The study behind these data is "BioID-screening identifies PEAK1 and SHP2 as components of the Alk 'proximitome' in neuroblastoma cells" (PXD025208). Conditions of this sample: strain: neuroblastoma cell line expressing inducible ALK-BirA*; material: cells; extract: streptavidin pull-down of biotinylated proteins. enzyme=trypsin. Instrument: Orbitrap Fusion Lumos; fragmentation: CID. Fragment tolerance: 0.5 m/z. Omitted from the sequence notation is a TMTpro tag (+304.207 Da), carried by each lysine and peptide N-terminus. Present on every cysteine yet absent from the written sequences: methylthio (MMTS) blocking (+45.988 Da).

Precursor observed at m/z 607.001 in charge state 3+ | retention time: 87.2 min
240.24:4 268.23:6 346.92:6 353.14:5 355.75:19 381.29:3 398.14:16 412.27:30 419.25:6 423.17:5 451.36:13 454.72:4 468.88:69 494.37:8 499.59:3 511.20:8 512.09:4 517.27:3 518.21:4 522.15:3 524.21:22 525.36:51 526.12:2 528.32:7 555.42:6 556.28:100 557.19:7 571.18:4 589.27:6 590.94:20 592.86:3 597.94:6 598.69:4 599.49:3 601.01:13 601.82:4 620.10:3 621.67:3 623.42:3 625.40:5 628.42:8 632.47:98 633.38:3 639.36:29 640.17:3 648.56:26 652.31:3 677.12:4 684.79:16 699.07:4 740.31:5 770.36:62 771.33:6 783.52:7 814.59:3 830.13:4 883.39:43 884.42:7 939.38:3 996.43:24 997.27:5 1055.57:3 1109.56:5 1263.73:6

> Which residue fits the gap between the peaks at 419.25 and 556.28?
gap=137.03; residue=histidine (H); residue mass=137.06

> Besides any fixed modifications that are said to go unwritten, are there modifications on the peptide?
Nope.

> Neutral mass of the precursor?
1817.981 Da, from (m/z − 1.00728) × 3.

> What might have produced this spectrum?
{"NHPGLLLMDTTFR": 0.99}

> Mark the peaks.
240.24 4 unassigned
268.23 6 unassigned
346.92 6 unassigned
353.14 5 unassigned
355.75 19 b(4)(2+)
381.29 3 unassigned
398.14 16 unassigned
412.27 30 b(5)(2+)
419.25 6 b(1)
423.17 5 y(3)
451.36 13 unassigned
454.72 4 unassigned
468.88 69 b(6)(2+)
494.37 8 unassigned
499.59 3 unassigned
511.20 8 unassigned
512.09 4 unassigned
517.27 3 unassigned
518.21 4 unassigned
522.15 3 unassigned
524.21 22 y(4)
525.36 51 b(7)(2+)
526.12 2 unassigned
528.32 7 a(2)
555.42 6 y(9)(2+)
556.28 100 b(2)
557.19 7 b(2) isotope
571.18 4 unassigned
589.27 6 unassigned
590.94 20 b(8)(2+)
592.86 3 unassigned
597.94 6 unassigned
598.69 4 unassigned
599.49 3 unassigned
601.01 13 parent-18(3+)
601.82 4 unassigned
620.10 3 unassigned
621.67 3 unassigned
623.42 3 unassigned
625.40 5 a(3)
628.42 8 unassigned
632.47 98 y(11)(2+)
633.38 3 unassigned
639.36 29 y(5)
640.17 3 y(5) isotope
648.56 26 b(9)(2+)
652.31 3 unassigned
677.12 4 unassigned
684.79 16 unassigned
699.07 4 b(10)(2+)
740.31 5 unassigned
770.36 62 y(6)
771.33 6 y(6) isotope
783.52 7 unassigned
814.59 3 unassigned
830.13 4 unassigned
883.39 43 y(7)
884.42 7 y(7) isotope
939.38 3 unassigned
996.43 24 y(8)
997.27 5 y(8) isotope
1055.57 3 unassigned
1109.56 5 y(9)
1263.73 6 y(11)

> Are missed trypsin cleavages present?
Missed sites: 0.